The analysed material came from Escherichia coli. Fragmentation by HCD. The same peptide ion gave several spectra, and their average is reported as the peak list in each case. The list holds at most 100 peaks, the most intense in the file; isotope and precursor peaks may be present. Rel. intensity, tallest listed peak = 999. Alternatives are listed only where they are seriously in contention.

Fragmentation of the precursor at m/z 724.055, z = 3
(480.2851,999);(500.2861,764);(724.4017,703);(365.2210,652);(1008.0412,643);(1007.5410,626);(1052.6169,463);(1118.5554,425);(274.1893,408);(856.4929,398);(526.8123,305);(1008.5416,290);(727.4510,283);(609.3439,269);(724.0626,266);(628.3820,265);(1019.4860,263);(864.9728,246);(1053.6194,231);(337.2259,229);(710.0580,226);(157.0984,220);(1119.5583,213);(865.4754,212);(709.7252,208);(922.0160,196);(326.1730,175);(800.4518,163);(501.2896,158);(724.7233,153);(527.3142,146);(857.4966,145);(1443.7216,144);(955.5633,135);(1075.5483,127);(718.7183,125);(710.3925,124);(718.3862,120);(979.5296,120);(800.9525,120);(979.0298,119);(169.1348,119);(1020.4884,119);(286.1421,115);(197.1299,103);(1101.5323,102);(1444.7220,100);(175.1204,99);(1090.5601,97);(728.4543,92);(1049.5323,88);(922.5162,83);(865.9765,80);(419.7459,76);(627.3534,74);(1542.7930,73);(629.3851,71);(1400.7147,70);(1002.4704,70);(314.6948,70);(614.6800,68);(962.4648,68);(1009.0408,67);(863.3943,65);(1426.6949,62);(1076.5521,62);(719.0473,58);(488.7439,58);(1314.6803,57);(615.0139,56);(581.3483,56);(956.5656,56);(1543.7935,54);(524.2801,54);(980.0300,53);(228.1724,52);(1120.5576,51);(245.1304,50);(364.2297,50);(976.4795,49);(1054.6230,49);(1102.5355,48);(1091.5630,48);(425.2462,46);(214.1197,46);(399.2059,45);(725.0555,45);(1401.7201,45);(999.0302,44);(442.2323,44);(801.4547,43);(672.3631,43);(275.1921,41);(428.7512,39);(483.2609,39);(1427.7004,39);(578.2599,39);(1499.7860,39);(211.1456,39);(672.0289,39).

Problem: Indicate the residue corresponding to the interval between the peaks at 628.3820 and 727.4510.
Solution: Peak-to-peak difference 99.0690; matches valine (V), residue mass 99.0684.

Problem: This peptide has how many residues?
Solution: Residue count: 18.

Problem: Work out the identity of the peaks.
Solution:
  175.1204 y1
  274.1893 y2
  500.2861 y4
  628.3820 y5
  314.6948 y5^2
  727.4510 y6
  364.2297 y6^2
  856.4929 y7
  428.7512 y7^2
  955.5633 y8
  1052.6169 y9
  526.8123 y9^2
  800.4518 y13^2
  864.9728 y14^2
  614.6800 y15^3
  979.0298 y16^2
  1007.5410 y17^2
  672.0289 y17^3
  157.0984 b1
  214.1197 b2
  442.2323 b4
  1019.4860 b8
  1118.5554 b9
  1314.6803 b11
  1443.7216 b12
  1542.7930 b13
  483.2609 y4-NH3
  419.7459 y7-H2O^2
  999.0302 y17-NH3^2
  1101.5323 b9-NH3
  1426.6949 b12-NH3
  1090.5601 a9
  718.3862 precursor-NH3^3
  724.0626 precursor^3
  169.1348 int VP-CO
  197.1299 int VP
  228.1724 int VK
  286.1421 int GDI
  326.1730 int EVP
  425.2462 int EVPV
  578.2599 int EYRE
  275.1921 y2 13C
  501.2896 y4 13C
  527.3142 y9^2 13C
  615.0139 y15^3 13C
  629.3851 y5 13C
  672.3631 y17^3 13C
  718.7183 precursor-NH3^3 13C
  719.0473 precursor-NH3^3 13C2
  728.4543 y6 13C
  800.9525 y13^2 13C
  801.4547 y13^2 13C2
  857.4966 y7 13C
  865.4754 y14^2 13C
  865.9765 y14^2 13C2
  956.5656 y8 13C
  979.5296 y16^2 13C
  980.0300 y16^2 13C2
  1008.0412 y17^2 13C
  1008.5416 y17^2 13C2
  1009.0408 y17^2 13C3
  1020.4884 b8 13C
  1053.6194 y9 13C
  1054.6230 y9 13C2
  1091.5630 a9 13C
  1102.5355 b9-NH3 13C
  1119.5583 b9 13C
  1120.5576 b9 13C2
  1427.7004 b12-NH3 13C
  1444.7220 b12 13C
  1543.7935 b13 13C

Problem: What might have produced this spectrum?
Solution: [Carbamyl]-LGDIEYREVPVEVKPEVR
Estimated probability: 0.99